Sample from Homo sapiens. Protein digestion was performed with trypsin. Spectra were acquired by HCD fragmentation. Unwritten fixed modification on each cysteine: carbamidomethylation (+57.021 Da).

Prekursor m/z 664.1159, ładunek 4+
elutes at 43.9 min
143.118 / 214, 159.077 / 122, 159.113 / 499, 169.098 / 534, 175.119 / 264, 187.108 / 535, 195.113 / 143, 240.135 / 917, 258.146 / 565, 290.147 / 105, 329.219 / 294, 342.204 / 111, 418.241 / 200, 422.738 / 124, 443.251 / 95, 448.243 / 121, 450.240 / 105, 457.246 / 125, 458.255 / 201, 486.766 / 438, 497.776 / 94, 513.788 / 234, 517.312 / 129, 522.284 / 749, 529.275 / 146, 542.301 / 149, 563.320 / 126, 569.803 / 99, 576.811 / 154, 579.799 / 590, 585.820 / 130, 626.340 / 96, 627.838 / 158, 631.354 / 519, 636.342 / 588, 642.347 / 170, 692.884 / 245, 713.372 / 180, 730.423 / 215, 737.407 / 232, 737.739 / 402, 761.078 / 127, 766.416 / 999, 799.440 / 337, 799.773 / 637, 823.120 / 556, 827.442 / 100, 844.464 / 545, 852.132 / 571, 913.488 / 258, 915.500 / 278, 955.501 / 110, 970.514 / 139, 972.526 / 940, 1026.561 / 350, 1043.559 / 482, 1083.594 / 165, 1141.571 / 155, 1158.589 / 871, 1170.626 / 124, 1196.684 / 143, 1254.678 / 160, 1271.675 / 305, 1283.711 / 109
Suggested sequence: VSAVSGNQRVASLLIDAGANVNVKDR
Reliability: confident, 99%
Modifications: none
Elemental formula: C111H193N37O38
Theoretical neutral mass: 2652.4307 Da
Precursor error: +1.4 ppm
Source protein: Fibronectin type 3 and ankyrin repeat domains protein 1 (FANK1, Q8TC84)
Position in protein: 251-276
Neutral mass: 2652.434 Da
Marked peaks: 766.416 y22^3, 972.526 y9, 240.135 b3-H2O, 1158.589 y11, 522.284 y10^2, 799.773 y23^3 13C, 579.799 y11^2, 636.342 y12^2, 852.132 y25^3, 258.146 b3, 823.120 y24^3, 844.464 y7, 187.108 b2, 169.098 b2-H2O, 631.354 y5, 159.113 a2, 1043.559 y10, 486.766 y9^2, 737.739 y21^3 13C, 799.440 y23^3, 1271.675 y12, 915.500 y8, 175.119 y1, 692.884 y13^2, 737.407 y21^3, 730.423 y6, 458.255 y8^2, 418.241 y3, 1141.571 y11-NH3, 517.312 y4, 457.246 int(NVKD), 422.738 y7^2, 159.077 int(SA), 342.204 int(LID), 955.501 y9-NH3, 450.240 b9^2, 290.147 y2, 827.442 y7-NH3, 569.803 b12-H2O^2, 626.340 b13-H2O^2